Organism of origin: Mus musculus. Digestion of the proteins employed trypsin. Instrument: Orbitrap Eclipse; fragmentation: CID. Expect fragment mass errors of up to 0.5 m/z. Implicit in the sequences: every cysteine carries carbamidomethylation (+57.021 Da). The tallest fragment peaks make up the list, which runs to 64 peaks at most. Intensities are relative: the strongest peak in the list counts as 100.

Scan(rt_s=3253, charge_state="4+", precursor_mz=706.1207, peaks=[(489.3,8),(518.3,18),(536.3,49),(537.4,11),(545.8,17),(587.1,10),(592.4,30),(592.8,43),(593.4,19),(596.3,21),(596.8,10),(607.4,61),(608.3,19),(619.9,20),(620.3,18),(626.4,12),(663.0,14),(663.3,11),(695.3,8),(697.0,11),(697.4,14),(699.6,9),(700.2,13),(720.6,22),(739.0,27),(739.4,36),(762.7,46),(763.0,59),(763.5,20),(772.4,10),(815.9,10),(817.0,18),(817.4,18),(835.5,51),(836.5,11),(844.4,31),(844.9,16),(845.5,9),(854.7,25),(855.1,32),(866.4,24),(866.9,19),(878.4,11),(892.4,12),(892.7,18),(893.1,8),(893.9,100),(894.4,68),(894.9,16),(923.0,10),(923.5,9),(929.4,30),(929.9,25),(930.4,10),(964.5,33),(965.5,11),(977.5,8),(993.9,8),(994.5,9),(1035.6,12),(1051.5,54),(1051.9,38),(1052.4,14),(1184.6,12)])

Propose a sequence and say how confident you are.
- YSADKDVVVLTSGHTGGVAEDIAYILK - 99%

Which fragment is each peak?
y(4) at 536.3 | y(5) at 607.4 | y(6) at 720.6 | y(7) at 835.5 | y(8) at 964.5 | y(9) at 1035.6 | y(15)^2 at 772.4 | y(17)^2 at 866.4 | y(18)^2 at 923.0 | b(8) at 878.4 | b(9) at 977.5 | b(9)^2 at 489.3 | b(10)^2 at 545.8 | b(17)^2 at 844.4 | b(18)^2 at 893.9 | b(19)^2 at 929.4 | b(20)^2 at 994.5 | b(21)^2 at 1051.5 | b(22)^3 at 739.4 | b(23)^3 at 763.0 | b(25)^3 at 855.1 | y(4)-H2O or y(9)^2 at 518.3 | y(16)^2 or b(16)^2 at 815.9 | y(7)-H2O or b(24)^3 at 817.4 | y(4) M+1 at 537.4 | y(5) M+1 at 608.3 | y(7) M+1 at 836.5 | y(8) M+1 at 965.5

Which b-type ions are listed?
b8, b9, b10, b17, b18, b19, b20, b21, b22, b23 and b25.

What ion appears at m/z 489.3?
At m/z 489.3 the ion is b(9)^2, which denotes the first 9 residues (YSADKDVVV), charge 2+.

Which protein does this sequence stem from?
Retinol-binding protein 3 (Rbp3, P49194), residues 221 to 247 (other genes whose proteins hold it: 1).

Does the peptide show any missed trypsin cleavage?
Total missed: 1 (after K5).